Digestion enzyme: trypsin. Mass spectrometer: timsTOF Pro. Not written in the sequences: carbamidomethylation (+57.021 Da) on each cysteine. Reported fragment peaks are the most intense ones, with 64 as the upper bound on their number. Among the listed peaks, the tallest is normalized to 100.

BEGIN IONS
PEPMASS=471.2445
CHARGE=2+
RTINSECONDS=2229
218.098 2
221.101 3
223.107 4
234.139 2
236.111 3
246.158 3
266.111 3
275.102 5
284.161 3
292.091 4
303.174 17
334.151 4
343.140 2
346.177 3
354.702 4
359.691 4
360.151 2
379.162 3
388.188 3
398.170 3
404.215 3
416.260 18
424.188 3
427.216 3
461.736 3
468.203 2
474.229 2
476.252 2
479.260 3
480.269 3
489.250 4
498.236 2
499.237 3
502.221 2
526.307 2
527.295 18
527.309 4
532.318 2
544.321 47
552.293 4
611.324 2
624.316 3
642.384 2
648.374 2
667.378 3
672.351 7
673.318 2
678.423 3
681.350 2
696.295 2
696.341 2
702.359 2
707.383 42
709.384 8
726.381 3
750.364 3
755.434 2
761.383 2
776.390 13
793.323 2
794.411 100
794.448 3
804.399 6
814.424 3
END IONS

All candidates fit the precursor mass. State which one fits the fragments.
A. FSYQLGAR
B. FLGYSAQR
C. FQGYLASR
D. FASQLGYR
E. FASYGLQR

The answer is A. Series b and y, matched ions: 8 for A, 3 for B, 1 for C, 1 for D and 3 for E.

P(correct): 0.99
Annotated peaks: 246.158 [y2] | 303.174 [y3] | 379.162 [int(SYQ)] | 398.170 [b3] | 416.260 [y4] | 527.295 [y5-NH3] | 544.321 [y5] | 696.341 [b6] | 707.383 [y6] | 776.390 [y7-H2O] | 794.411 [y7]